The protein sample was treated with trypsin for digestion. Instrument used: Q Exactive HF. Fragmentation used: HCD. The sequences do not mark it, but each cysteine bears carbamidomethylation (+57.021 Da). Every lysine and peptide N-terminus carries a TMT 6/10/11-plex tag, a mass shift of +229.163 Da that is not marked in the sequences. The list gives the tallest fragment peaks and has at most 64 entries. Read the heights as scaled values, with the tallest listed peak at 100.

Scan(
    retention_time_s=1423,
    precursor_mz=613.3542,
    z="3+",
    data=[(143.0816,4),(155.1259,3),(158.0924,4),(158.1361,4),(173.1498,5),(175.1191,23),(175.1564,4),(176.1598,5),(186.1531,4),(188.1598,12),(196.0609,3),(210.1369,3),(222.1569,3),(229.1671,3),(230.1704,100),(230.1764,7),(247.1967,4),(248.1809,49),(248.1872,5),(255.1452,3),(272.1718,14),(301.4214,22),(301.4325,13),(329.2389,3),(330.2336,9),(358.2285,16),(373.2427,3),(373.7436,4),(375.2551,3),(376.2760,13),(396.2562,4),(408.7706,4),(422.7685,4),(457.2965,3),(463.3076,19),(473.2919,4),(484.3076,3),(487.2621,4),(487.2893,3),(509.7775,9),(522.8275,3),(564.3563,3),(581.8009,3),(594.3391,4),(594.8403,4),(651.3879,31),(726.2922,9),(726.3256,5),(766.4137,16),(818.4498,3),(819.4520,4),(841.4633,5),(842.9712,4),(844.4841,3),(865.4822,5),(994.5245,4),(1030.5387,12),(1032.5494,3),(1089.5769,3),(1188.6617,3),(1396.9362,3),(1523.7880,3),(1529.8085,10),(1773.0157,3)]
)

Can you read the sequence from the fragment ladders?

The precursor at m/z 613.3542, charge 3+, has a neutral mass of 1837.041 Da.

Start at 19.018 (water plus a proton) and follow the y series from the C-terminus:
y1 376.2760: +357.2582 = K(+229.16)
y2 463.3076: +87.0316 = S
y3 564.3563: +101.0487 = T
y4 651.3879: +87.0316 = S
y5 766.4137: +115.0258 = D
y6 865.4822: +99.0685 = V
y7 994.5245: +129.0423 = E
Interval from the last y ion to the full peptide (MH+): 843.52 = a stretch of undetermined residues

Partial sequence: [843.52 Da]EVDSTSK.

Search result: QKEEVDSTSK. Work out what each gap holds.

(tmt)-QK(tmt)E weighs 843.522, for the gap of 843.52.
Calculated mass 1837.040 Da; observed 1837.041 Da.

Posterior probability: 99%
Assignments:
| m/z | ion |
|---|---|
| 376.2760 | y1+ |
| 463.3076 | y2+ |
| 564.3563 | y3+ |
| 651.3879 | y4+ |
| 766.4137 | y5+ |
| 865.4822 | y6+ |
| 994.5245 | y7+ |
| 358.2285 | b1+ |
| 422.7685 | b3++ |
| 487.2893 | b4++ |
| 594.3391 | b6++ |
| 330.2336 | a1+ |
| 230.1704 | tag ion |
| 594.8403 | b6++ 13C |